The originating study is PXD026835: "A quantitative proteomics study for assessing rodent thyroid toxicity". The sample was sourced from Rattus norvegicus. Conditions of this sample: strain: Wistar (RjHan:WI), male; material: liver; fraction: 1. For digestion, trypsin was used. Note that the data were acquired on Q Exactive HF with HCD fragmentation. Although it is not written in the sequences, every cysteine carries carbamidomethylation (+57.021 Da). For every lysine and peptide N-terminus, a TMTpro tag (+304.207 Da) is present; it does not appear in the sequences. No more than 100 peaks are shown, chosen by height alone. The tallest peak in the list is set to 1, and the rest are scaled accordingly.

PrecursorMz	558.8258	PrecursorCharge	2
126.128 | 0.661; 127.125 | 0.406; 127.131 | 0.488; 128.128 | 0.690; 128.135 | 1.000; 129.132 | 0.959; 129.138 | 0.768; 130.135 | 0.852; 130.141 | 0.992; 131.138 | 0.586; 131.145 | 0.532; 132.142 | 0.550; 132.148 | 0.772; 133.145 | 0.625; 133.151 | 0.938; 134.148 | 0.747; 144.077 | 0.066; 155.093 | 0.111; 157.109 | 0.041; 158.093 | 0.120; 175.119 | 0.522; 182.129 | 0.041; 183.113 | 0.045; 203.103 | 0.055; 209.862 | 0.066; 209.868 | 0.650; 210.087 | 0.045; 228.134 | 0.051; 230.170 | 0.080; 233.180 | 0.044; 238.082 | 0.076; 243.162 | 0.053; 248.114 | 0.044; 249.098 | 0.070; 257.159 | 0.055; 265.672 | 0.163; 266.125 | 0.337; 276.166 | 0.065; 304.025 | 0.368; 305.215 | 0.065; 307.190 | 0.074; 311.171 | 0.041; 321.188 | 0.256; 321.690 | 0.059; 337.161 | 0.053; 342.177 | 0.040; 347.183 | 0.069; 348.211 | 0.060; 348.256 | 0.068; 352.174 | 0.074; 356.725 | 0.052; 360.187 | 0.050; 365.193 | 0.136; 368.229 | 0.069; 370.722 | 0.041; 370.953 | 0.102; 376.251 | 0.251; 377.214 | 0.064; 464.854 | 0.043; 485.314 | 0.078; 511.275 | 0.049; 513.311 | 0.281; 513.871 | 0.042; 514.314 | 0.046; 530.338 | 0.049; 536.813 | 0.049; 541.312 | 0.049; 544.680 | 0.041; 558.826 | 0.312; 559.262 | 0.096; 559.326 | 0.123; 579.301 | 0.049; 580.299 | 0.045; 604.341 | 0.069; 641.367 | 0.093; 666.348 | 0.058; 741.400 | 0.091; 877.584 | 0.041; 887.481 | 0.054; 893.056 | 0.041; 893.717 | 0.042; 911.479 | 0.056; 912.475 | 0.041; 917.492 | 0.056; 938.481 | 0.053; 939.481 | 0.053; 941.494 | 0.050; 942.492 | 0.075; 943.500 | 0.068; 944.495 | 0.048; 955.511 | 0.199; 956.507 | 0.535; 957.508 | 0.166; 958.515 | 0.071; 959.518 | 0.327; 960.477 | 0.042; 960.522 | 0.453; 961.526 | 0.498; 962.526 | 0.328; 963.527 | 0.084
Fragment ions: 175.119 [y1 +R]; 276.166 [y2 +T]; 377.214 [y3 +T]; 604.341 [y5 +QV]; 741.400 [y6 +H]; 376.251 [b1 +A]; 513.311 [b2 +H]; 641.367 [b3 +Q]; 370.722 [b4²⁺ +V]; 157.109 [y1-H2O]; 158.093 [y1-NH3]; 360.187 [y3-NH3]; 348.256 [a1]; 485.314 [a2]; 558.826 [precursor²⁺]; 365.193 [int HQV]; 305.215 [cleaved tag]; 126.128 [reporter]; 127.125 [reporter]; 127.131 [reporter]; 128.128 [reporter]; 128.135 [reporter]; 129.132 [reporter]; 129.138 [reporter]; 130.135 [reporter]; 130.141 [reporter]; 131.138 [reporter]; 131.145 [reporter]; 132.142 [reporter]; 132.148 [reporter]; 133.145 [reporter]; 133.151 [reporter]; 134.148 [reporter]; 514.314 [b2+i]; 559.326 [precursor²⁺+i]
Best hit: AHQVTTR
Chance of being right: 98%
Modified residues: only the fixed ones | Elemental formula: C41[13C]7H82N14[15N]2O14 | Bond coverage: 6 of 6 | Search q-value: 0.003 | Measured neutral mass: 1115.637 Da | Residues whose order the peaks leave open: none